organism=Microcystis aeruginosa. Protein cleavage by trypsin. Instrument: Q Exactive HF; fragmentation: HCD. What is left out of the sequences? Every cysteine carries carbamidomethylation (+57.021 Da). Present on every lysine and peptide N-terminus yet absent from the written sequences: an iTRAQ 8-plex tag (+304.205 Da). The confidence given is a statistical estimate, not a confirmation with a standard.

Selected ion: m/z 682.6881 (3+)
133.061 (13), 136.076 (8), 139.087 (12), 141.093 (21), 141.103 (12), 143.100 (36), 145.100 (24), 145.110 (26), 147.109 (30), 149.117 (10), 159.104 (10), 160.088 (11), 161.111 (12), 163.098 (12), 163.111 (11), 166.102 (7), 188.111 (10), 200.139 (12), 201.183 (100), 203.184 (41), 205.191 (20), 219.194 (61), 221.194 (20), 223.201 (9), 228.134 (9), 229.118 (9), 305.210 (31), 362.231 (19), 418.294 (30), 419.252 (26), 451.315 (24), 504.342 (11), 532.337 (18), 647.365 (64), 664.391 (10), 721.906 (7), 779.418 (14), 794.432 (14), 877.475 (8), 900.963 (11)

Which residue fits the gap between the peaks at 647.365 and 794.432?
Here the gap is 147.067, a match for phenylalanine (F) with its residue mass of 147.068.

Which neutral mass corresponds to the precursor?
2045.042 Da [(m/z − 1.00728) × 3].

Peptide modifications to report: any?
No, nothing to report.

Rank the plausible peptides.
GGLDFTKDDENIN [99%]

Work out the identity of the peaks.
mz,ion
133.061,y1
228.134,y2-H2O
229.118,y2-NH3
305.210,whole tag
362.231,b1
419.252,b2
504.342,a3
532.337,b3
647.365,b4
664.391,b7 2+
721.906,b8 2+
779.418,b9 2+
794.432,b5
877.475,b6-H2O
900.963,b11 2+

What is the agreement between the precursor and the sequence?
By calculation the m/z is 682.6915, which means an error of -5.0 ppm.

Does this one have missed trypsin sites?
Cleavage did not occur after K7; the total is 1.

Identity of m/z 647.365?
m/z 647.365 is b4: the first 4 residues (GGLD), charge 1+.